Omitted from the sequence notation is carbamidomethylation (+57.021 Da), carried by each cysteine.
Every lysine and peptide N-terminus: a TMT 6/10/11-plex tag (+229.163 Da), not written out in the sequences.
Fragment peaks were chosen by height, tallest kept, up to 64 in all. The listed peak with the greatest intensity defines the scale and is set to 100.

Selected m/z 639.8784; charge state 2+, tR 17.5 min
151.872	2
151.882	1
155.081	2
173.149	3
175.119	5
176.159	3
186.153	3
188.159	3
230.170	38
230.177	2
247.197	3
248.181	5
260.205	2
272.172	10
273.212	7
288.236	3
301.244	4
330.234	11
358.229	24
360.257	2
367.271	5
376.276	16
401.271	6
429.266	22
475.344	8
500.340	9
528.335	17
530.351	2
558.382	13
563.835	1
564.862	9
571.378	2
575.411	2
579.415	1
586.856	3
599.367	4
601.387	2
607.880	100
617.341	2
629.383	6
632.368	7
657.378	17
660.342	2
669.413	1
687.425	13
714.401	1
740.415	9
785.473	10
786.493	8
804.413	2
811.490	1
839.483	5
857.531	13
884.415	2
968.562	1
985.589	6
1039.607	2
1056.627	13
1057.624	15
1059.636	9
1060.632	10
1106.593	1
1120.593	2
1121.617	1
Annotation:
ion	m/z
y1	376.276
y2	475.344
b1	358.229
b2	429.266
b3	528.335
b4	657.378
b5	804.413
y3-CH4SO	558.382
y4-CH4SO	687.425
y5-CH4SO	786.493
y6-CH4SO	857.531
b5-CH4SO	740.415
b6-CH4SO	839.483
a1	330.234
a2	401.271
a3	500.340
a4	629.383
prec-CH4SO^2	607.880
cleaved tag	230.170
Possible peptides: {"QAVEM(ox)VK": 0.99}
Mods: oxidation on M5; Precursor error: +0.3 ppm; Share of listed intensity explained: 66%; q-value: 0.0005; Species: Rattus norvegicus

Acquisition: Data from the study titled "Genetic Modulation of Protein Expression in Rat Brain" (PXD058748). The sample under study is from Rattus norvegicus. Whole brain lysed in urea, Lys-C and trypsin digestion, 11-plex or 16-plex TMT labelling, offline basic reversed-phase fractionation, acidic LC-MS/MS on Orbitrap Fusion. The sample: material: whole brain. The digest was prepared with trypsin. The instrument was Orbitrap Fusion, and the fragmentation method was HCD.